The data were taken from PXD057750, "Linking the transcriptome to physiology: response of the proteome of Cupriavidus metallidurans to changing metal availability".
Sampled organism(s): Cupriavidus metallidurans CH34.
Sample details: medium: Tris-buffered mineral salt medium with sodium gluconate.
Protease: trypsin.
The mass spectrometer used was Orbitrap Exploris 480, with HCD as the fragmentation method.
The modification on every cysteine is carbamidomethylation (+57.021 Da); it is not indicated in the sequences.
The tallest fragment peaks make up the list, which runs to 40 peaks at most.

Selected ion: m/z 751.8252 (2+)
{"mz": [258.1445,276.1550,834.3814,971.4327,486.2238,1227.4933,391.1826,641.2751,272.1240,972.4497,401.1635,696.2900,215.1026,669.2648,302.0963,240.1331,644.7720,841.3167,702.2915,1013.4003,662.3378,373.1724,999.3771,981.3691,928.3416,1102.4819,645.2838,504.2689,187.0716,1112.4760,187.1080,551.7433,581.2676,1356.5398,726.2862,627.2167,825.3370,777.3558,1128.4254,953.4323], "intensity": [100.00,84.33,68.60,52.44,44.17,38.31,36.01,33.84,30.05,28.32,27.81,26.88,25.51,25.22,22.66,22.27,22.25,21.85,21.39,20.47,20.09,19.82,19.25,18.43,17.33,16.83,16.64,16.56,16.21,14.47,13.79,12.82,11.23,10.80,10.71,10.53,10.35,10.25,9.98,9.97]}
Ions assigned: y2+ 276.1550; y3+ 391.1826; y4+ 504.2689; y6+ 662.3378; y7+ 777.3558; y8+ 834.3814; y9+ 971.4327; y9++ 486.2238; y10+ 1102.4819; y10++ 551.7433; y12++ 644.7720; y13++ 702.2915; b2+ 215.1026; b3+ 272.1240; b4+ 401.1635; b6+ 669.2648; b7+ 726.2862; b8+ 841.3167; b9+ 928.3416; b10+ 999.3771; b11+ 1112.4760; b12+ 1227.4933; b13+ 1356.5398; y2-H2O+ 258.1445; y3-H2O+ 373.1724; y9-H2O+ 953.4323; b10-H2O+ 981.3691; a2+ 187.1080; a6+ 641.2751; internal-GE 187.0716; internal-DGE 302.0963
Suggested sequence: VDGEMHGDSALDEK, secure, 99%
PTMs: none; Calculated mass: 1501.6355 Da; Precursor error: +0.2 ppm; Intensity explained: 85%; Backbone bonds with an ion: 13 of 13; Protein's organism: Cupriavidus metallidurans; Precursor neutral mass: 1501.636 Da; Cleavage: one end was not made by the enzyme